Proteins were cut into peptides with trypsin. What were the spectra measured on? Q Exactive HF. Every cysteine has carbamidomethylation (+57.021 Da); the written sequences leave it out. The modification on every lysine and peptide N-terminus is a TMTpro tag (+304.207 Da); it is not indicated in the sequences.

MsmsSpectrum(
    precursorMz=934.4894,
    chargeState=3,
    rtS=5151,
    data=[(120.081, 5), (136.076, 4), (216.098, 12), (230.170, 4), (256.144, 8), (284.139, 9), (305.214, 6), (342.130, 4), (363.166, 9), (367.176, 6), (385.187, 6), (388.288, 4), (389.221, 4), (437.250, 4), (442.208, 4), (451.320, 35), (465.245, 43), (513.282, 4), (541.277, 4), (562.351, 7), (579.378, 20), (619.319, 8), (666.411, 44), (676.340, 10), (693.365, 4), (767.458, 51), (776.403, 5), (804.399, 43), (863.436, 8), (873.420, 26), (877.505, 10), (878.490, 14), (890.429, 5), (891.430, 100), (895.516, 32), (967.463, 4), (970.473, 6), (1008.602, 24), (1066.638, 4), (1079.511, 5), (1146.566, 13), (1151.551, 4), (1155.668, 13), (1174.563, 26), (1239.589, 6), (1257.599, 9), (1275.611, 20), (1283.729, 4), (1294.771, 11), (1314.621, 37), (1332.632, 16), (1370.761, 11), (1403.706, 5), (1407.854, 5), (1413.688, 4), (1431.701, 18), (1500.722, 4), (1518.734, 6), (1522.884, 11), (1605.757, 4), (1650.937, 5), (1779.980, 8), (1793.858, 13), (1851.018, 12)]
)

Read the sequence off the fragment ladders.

Given a precursor m/z of 934.4894 and a charge of 3+, the neutral mass equals 2800.446 Da.

y ions read from the C-terminal end; the starting point is water plus a proton (19.018):
y1 451.320: +432.302 = K(+304.21)
y2 579.378: +128.058 = Q
y3 666.411: +87.033 = S
y4 767.458: +101.047 = T
y5 895.516: +128.058 = Q
y6 1008.602: +113.086 = L/I
y7 1155.668: +147.066 = F
y8 1283.729: +128.061 = Q
y9 1370.761: +87.032 = S
MH+ minus the last y ion: 1430.69 = residues left unassigned

b fragments, read from the N-terminus, starting with one proton (1.007):
b1 465.245: +464.238 = C(+57.02) with the terminal +304.21
b3 619.319: +154.074 = a gap that fits G + P (order open)
b4 676.340: +57.021 = G
b5 804.399: +128.059 = Q
b6 891.430: +87.031 = S
b8 1174.563: +283.133 = a gap that fits P + W (order open)
b9 1275.611: +101.048 = T
b10 1332.632: +57.021 = G
b11 1431.701: +99.069 = V
b12 1518.734: +87.033 = S
b14 1793.858: +275.124 = a gap that fits F + Q (order open)

These singly charged ions give only part of the sequence: C(154.074 Da)GQS(283.133 Da)TGVSQFLQTSQK. I and L are not distinguished.

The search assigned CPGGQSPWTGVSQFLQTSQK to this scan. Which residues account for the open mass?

Gap 154.074 -> PG (154.074)
Gap 283.133 -> PW (283.132)
The peptide's calculated mass is 2800.446 Da.

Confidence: 99%
Fragment ions: 451.320 (y1 +K), 579.378 (y2 +Q), 666.411 (y3 +S), 767.458 (y4 +T), 895.516 (y5 +Q), 1008.602 (y6 +L), 1155.668 (y7 +F), 1283.729 (y8 +Q), 1370.761 (y9 +S), 465.245 (b1 +C), 619.319 (b3 +PG), 676.340 (b4 +G), 804.399 (b5 +Q), 891.430 (b6 +S), 1174.563 (b8 +PW), 1275.611 (b9 +T), 1332.632 (b10 +G), 1431.701 (b11 +V), 1518.734 (b12 +S), 1793.858 (b14 +QF), 562.351 (y2-NH3), 877.505 (y5-H2O), 878.490 (y5-NH3), 873.420 (b6-H2O), 970.473 (b7-H2O), 1257.599 (b9-H2O), 1314.621 (b10-H2O), 1413.688 (b11-H2O), 1500.722 (b12-H2O), 437.250 (a1), 776.403 (a5), 863.436 (a6), 1146.566 (a8), 1403.706 (a11), 216.098 (QS internal), 256.144 (PW-CO internal), 284.139 (PW internal), 363.166 (SQF internal), 367.176 (PWT-H2O internal), 385.187 (PWT internal), 389.221 (QFL internal), 442.208 (PWTG internal), 541.277 (PWTGV internal), 120.081 (Imm-F), 305.214 (cleaved tag)